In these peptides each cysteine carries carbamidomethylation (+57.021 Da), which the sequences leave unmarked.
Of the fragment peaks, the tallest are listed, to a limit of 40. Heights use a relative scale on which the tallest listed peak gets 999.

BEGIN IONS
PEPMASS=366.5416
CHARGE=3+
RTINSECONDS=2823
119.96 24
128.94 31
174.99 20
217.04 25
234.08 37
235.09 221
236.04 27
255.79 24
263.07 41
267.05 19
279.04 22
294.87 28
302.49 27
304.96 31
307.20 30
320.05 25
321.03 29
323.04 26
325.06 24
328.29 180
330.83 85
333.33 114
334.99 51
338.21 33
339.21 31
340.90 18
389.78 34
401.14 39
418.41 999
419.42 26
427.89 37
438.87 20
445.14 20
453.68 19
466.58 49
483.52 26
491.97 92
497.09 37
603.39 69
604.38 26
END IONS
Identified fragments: 338.21 = y2, 333.33 = y5 2+, 389.78 = y6 2+, 418.41 = y7 2+, 491.97 = y8 2+, 328.29 = y8 3+, 263.07 = b2, 320.05 = b3, 235.09 = a2, 119.96 = immonium F
Likeliest peptide: DFGLAKKYR - near certain
Modified residues: none
Elemental formula: C51H80N14O13
Error: +0.0 ppm
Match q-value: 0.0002
Observed mass: 1096.603 Da
Stretches of unproven order: A5-K7, Y8-R9

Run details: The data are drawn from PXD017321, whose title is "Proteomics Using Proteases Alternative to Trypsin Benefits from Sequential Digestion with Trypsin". Species of origin: Schizosaccharomyces pombe OY26. Experimental condition: strain: oy26; material: whole cell lysate; extract: in-gel digest with AspN. Cleaved with Asp-N. MS2 spectra: CID, acquired on LTQ Orbitrap Elite. Fragments were measured at unit resolution, so match them within 0.5 m/z.